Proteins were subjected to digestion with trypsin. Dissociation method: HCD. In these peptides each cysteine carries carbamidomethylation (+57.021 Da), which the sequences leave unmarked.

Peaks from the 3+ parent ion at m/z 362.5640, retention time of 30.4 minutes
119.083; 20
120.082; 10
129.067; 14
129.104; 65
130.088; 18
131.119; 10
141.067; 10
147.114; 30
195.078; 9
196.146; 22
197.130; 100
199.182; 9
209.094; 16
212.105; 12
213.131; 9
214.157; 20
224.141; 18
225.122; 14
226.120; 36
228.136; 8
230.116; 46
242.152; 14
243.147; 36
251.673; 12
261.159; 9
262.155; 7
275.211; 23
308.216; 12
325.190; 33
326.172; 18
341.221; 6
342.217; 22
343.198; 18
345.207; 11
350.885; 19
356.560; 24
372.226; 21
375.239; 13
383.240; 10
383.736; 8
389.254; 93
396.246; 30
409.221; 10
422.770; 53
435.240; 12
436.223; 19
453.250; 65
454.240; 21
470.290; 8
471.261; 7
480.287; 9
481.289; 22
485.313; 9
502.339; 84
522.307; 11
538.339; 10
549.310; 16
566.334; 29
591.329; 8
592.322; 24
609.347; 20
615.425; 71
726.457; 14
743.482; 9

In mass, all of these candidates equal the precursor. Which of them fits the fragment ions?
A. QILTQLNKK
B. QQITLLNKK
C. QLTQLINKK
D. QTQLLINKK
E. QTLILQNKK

Option C. Matched b and y ion counts: 8 for A, 9 for B, 13 for C, 10 for D and 7 for E.

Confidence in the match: very high, 99%
Explained peaks: 147.11: y1, 275.21: y2, 389.25: y3, 502.34: y4, 251.67: y4++, 615.43: y5, 308.22: y5++, 743.48: y6, 422.77: y7++, 242.15: b2, 343.20: b3, 471.26: b4, 470.29: b8++, 129.10: y1-H2O, 130.09: y1-NH3, 372.23: y3-NH3, 485.31: y4-NH3, 726.46: y6-NH3, 224.14: b2-H2O, 225.12: b2-NH3, 325.19: b3-H2O, 326.17: b3-NH3, 453.25: b4-H2O, 566.33: b5-H2O, 214.16: a2, 356.56: precursor-H2O+++, 212.11: int. TQ-H2O, 228.14: int. IN, 230.12: int. TQ, 243.15: int. NK, 341.22: int. LIN